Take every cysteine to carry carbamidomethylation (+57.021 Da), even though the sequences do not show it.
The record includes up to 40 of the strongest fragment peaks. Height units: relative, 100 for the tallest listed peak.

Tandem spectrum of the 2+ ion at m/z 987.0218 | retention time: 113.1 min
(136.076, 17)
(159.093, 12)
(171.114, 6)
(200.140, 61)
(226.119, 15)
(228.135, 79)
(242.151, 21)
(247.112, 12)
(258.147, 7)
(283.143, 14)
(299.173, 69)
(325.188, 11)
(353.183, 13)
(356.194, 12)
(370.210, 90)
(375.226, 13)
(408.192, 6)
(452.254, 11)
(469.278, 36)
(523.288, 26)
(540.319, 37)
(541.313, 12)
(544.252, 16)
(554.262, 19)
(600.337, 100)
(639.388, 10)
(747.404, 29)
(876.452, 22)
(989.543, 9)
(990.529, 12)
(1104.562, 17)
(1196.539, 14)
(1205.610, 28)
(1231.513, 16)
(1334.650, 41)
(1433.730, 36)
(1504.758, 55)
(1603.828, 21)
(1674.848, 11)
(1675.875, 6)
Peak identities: y3 +VEK at 375.23; y5 +PQ at 600.34; y6 +F at 747.40; y7 +E at 876.45; y8 +I at 989.54; y9 +D at 1104.56; y10 +T at 1205.61; y11 +E at 1334.65; y12 +V at 1433.73; y13 +A at 1504.76; y14 +V at 1603.83; b2 +NI at 228.14; b3 +A at 299.17; b4 +A at 370.21; b5 +V at 469.28; b6 +A at 540.32; b7 +V at 639.39; y2-H2O at 258.15; b4-NH3 at 353.18; b5-NH3 at 452.25; b6-NH3 at 523.29; a2 at 200.14; internal AV at 171.11; internal PQ at 226.12; internal AAV at 242.15; internal PQV at 325.19
Proposed peptide: NIAAVAVETDIEFPQVEK (99%)
Mods: none | Elemental formula: C88H141N21O30 | Precursor error: +7.0 ppm | Explained intensity: 83% | Bonds covered: 13 of 17 | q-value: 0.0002 | Protein: 60S acidic ribosomal protein P0 (NEMVEDRAFT_v1g237425, A7SQ36) | Protein's organism: Nematostella vectensis | Measured neutral mass: 1972.029 Da | Residues the ladder does not order: N1-I2, P14-Q15, V16-K18

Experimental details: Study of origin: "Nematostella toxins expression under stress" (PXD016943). Biological source: Nematostella vectensis. The study asks how abiotic stress affects venom (toxin) production in the sea anemone Nematostella vectensis from populations along a latitudinal cline. For proteomics, female polyps from a Massachusetts and a North Carolina population were exposed to a combined stress (heat, salinity, UV) or kept at control conditions, and their proteomes were compared by label-free quantification, with control and stress samples run in pairs and technical triplicates. Sample conditions: material: whole polyps (3 females pooled); strain: North Carolina population; treatment: control (20 °C, normal conditions). Digestion of the proteins employed trypsin. Instrument used: Q Exactive. Fragmentation used: HCD.